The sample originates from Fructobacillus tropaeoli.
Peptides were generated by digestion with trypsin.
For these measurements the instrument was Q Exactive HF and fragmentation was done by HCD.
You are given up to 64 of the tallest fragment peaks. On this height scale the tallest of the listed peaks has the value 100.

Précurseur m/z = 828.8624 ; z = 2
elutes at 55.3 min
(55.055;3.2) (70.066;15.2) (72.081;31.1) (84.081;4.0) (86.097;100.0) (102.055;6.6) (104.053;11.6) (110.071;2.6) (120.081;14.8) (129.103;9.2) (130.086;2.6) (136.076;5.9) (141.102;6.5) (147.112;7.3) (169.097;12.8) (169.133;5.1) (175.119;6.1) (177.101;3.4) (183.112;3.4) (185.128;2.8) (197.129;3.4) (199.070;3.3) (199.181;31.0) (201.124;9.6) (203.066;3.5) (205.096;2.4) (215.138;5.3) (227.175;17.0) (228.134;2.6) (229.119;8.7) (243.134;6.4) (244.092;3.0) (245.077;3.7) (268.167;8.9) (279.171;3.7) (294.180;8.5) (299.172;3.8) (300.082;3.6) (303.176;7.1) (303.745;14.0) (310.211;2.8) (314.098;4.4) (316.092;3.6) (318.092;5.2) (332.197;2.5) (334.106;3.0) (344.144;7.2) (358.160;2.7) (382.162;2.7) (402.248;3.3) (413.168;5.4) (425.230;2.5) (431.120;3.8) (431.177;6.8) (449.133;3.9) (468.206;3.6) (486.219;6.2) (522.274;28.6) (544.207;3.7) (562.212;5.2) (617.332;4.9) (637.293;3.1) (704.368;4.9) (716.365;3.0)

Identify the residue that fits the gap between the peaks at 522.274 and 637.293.
The gap amounts to 115.019; the matching residue is aspartate (D) at residue mass 115.027.

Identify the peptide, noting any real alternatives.
1. LDDSMIETDDPMFK, 0.99

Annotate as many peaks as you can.
y1 = 147.112 | y2 = 294.180 | y4 = 522.274 | y5 = 637.293 | b2 = 229.119 | b3 = 344.144 | b4 = 431.177 | b5 = 562.212 | y1-18 = 129.103 | y1-17 = 130.086 | b4-18 = 413.168 | b5-18 = 544.207 | a2 = 201.124 | internal DS = 203.066 | internal IE-28 = 215.138 | internal IE = 243.134 | internal DDS-18 = 300.082 | internal DDS = 318.092 | internal DSM = 334.106 | internal DDSM = 449.133 | immonium P = 70.066 | immonium K-17 = 84.081 | immonium L/I = 86.097 | immonium E = 102.055 | immonium M = 104.053 | immonium F = 120.081

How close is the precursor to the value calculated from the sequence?
The calculated m/z is 828.8602, so the error is +2.6 ppm.

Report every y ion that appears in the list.
y1, y2, y4 and y5.

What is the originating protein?
Dihydroorotase (pyrC, A0A3F3H9V9), residues 257 to 270.